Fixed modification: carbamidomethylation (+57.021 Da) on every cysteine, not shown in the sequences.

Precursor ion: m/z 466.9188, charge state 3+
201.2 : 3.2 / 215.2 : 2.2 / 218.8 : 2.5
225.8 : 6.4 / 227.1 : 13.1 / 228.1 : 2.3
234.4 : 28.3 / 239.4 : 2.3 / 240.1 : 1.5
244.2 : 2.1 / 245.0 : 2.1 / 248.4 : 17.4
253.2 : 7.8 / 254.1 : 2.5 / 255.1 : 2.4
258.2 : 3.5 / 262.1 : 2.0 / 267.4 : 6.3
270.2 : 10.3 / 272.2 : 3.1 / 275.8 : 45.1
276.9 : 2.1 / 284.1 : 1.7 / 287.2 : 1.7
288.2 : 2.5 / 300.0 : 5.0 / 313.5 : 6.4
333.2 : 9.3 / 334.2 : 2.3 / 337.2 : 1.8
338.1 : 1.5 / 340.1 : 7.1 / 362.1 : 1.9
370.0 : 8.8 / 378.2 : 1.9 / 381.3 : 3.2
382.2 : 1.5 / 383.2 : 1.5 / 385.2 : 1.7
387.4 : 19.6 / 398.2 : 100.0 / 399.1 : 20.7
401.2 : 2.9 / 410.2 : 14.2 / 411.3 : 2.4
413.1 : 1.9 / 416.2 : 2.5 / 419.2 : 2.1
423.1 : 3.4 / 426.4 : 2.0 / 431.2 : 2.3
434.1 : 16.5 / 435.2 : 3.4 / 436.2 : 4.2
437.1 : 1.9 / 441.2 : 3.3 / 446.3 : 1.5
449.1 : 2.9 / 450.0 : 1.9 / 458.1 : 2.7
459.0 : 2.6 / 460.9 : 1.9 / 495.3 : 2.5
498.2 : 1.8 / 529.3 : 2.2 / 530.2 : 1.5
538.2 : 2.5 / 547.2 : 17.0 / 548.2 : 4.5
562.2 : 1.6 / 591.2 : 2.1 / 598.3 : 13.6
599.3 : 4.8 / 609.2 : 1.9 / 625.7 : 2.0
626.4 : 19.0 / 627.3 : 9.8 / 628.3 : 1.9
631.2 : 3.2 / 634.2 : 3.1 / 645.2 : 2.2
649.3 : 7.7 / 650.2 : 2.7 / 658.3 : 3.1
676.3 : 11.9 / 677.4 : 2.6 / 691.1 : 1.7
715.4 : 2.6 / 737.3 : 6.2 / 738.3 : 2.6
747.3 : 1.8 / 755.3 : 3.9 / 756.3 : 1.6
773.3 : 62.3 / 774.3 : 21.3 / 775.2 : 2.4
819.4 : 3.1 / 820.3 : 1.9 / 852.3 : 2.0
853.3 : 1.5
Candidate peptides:
1. LRQPMPELTGEK, 0.99
Mass error: +0.6 ppm; Share of listed intensity explained: 53%; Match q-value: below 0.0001; Organism: Bacillus subtilis; Neutral mass: 1397.735 Da; Order taken from the database: L1-R2, G10-K12
Identified fragments: 398.2 [b3]; 773.3 [y7]; 774.3 [y7 M+1]; 399.1 [b3 M+1]; 387.4 [y7 2+]; 626.4 [b5]; 248.4 [b4 2+]; 547.2 [y5]; 434.1 [y4]; 598.3 [a5]; 676.3 [y6]; 270.2 [b2]; 627.3 [b5 M+1]; 333.2 [y3]; 548.2 [y5 M+1]; 435.2 [y4 M+1]; 677.4 [y6 M+1]; 495.3 [b4]

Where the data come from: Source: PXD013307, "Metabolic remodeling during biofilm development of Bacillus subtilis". This sample is of Bacillus subtilis subsp. subtilis NCIB 3610 = ATCC 6051 = DSM 10 origin. Sample conditions: strain: NCIB 3610; material: pellicle biofilm cells; time: 28 h. Enzyme used for proteolysis: trypsin. Fragmentation was done with HCD. Fragment masses are of low resolution, good to about 0.5 m/z.